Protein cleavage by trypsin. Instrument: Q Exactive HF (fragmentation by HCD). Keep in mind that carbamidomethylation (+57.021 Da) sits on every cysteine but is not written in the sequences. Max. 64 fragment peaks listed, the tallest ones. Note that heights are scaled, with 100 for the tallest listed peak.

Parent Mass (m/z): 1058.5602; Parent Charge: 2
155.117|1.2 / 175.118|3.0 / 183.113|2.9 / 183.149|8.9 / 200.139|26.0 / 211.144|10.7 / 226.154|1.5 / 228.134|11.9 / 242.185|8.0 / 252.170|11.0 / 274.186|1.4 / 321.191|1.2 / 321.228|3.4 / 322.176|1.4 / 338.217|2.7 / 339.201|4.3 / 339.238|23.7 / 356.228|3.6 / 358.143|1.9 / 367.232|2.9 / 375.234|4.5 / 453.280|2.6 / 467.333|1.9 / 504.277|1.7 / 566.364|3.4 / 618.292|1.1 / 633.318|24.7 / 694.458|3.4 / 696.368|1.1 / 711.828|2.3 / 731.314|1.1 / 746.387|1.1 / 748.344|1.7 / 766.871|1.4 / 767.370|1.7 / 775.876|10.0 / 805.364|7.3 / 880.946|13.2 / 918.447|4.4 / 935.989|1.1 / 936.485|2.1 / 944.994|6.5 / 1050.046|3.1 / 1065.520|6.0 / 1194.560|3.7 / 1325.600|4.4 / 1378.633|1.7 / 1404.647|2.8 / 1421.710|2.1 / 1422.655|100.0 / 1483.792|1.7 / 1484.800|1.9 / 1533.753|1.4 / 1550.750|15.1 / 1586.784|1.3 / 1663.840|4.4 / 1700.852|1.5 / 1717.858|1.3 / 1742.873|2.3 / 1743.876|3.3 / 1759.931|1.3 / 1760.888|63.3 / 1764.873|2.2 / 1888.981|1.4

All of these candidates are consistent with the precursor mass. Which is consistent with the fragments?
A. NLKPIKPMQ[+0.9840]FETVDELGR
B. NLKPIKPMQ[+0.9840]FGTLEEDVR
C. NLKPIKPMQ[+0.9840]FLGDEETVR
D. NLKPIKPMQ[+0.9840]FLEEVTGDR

C. b and y ions matched in the spectrum: 19 for A, 20 for B, 26 for C and 20 for D.

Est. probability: 99%
Identified fragments:
175.12	y1
183.15	PI-CO internal
200.14	a2
211.14	PI internal
226.15	KP internal
228.13	b2
242.19	LK internal
274.19	y2
338.22	b3-H2O
339.20	b3-NH3
339.24	LKP internal
356.23	b3
358.14	PMQ[+0.9840] internal
375.23	y3
453.28	b4
467.33	KPIK internal
504.28	y4
566.36	b5
618.29	PMQ[+0.9840]FL internal
633.32	y5
694.46	b6
696.37	PIKPMQ[+0.9840] internal
711.83	y12^2
731.31	y6-NH3
748.34	y6
766.87	y13-H2O^2
767.37	y13-NH3^2
775.88	y13^2
805.36	y7
880.95	y15^2
918.45	y8
935.99	y16-H2O^2
936.49	y16-NH3^2
944.99	y16^2
1050.05	precursor-NH3^2
1065.52	y9
1194.56	y10
1325.60	y11
1404.65	y12-H2O
1422.66	y12
1483.79	b13
1484.80	b13 13C
1550.75	y13
1663.84	y14
1742.87	y15-H2O
1743.88	y15-H2O 13C
1760.89	y15
1888.98	y16